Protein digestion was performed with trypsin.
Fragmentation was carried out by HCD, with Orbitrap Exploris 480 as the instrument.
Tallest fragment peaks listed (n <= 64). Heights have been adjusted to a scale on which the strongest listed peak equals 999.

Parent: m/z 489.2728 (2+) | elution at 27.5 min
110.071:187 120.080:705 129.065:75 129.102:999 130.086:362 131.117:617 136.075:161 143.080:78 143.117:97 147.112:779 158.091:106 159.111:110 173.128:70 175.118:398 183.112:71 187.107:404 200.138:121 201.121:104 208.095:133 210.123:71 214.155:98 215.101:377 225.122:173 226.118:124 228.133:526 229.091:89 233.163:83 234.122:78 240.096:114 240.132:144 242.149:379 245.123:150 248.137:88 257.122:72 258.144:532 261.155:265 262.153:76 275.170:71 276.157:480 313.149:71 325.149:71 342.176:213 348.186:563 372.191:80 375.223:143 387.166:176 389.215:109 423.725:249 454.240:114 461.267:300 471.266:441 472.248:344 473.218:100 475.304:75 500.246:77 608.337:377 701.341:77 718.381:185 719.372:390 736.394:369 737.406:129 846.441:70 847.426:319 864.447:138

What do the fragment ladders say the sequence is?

Precursor m/z = 489.2728, charge = 2+, neutral mass = 976.531 Da.

y-ion series, C-terminus onward, starting at 19.018 (water plus a proton):
y1 147.112: +128.094 = K
y2 261.155: +114.043 = N
y3 348.186: +87.031 = S
y4 461.267: +113.081 = L/I
y5 608.337: +147.070 = F
y6 736.394: +128.057 = Q
y7 864.447: +128.053 = Q
From the final y ion to the whole peptide (MH+): 113.09 = L/I

Calculated mass 976.534 Da; matched peptide IQQFLSNK. The steps do not tell L from I, so the letters chosen there are not shown by the ladders.

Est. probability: 0.99
Matched peaks: 120.080 -> immonium F; 129.102 -> y1-H2O; 130.086 -> y1-NH3; 147.112 -> y1; 214.155 -> a2; 225.122 -> b2-NH3; 242.149 -> b2; 261.155 -> y2; 348.186 -> y3; 389.215 -> QFL internal; 423.725 -> y7-H2O²⁺; 461.267 -> y4; 500.246 -> b4-NH3; 608.337 -> y5; 718.381 -> y6-H2O; 719.372 -> y6-NH3; 736.394 -> y6; 846.441 -> y7-H2O; 847.426 -> y7-NH3; 864.447 -> y7